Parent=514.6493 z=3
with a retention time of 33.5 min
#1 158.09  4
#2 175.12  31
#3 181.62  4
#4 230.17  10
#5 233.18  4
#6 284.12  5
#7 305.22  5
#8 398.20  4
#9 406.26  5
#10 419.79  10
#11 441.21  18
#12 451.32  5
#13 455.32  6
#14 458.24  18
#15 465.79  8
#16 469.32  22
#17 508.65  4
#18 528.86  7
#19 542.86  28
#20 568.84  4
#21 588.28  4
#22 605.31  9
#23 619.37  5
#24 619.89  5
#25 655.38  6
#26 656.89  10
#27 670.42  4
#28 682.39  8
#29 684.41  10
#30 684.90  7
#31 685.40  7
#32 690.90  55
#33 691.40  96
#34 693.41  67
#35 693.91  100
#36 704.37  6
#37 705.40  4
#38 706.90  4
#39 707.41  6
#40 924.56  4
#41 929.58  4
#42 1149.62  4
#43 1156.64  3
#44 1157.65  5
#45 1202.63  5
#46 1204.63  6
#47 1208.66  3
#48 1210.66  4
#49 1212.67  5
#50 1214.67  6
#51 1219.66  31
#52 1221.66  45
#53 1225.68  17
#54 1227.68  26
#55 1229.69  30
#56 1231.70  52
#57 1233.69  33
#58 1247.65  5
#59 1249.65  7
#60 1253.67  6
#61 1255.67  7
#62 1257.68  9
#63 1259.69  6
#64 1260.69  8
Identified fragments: 158.09 [y(1)-NH3+], 175.12 [y(1)+], 305.22 [cleaved tag], 406.26 [b(1)+], 419.79 [b(2)++], 441.21 [y(4)-NH3+], 458.24 [y(4)+], 469.32 [b(3)++], 508.65 [precursor-H2O+++], 542.86 [b(4)++], 568.84 [y(7)++], 588.28 [y(5)-NH3+], 605.31 [y(5)+], 619.89 [b(6)++], 684.41 [b(7)++], 704.37 [y(6)+]
Best hit: [+304.2071]-TK[+304.2071]VFPGER
Match confidence: 0.99
Molecular formula: C58[13C]14H118N14[15N]4O18 | Calculated mass: 1540.9223 Da | Share of listed intensity explained: 19% | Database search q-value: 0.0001 | From protein: Synaptic vesicle glycoprotein 2A (Sv2a, Q9JIS5) | Protein positions: 484-491 | Neutral mass: 1540.926 Da | Residues the ladder does not order: P5-G6

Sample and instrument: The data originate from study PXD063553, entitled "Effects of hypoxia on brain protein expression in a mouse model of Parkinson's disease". The specimen is from Mus musculus. Recorded for this sample: strain: C57BL/6J; material: substantia nigra; extract: phosphopeptide enrichment (Fe-NTA); method: TMTpro multiplex, Orbitrap LC-MS/MS; mixed conditions: alpha-synuclein monomer or preformed fibril injection, normoxia (21% oxygen) or hypoxia (11% oxygen). Proteins were digested with trypsin. Fragmentation by HCD.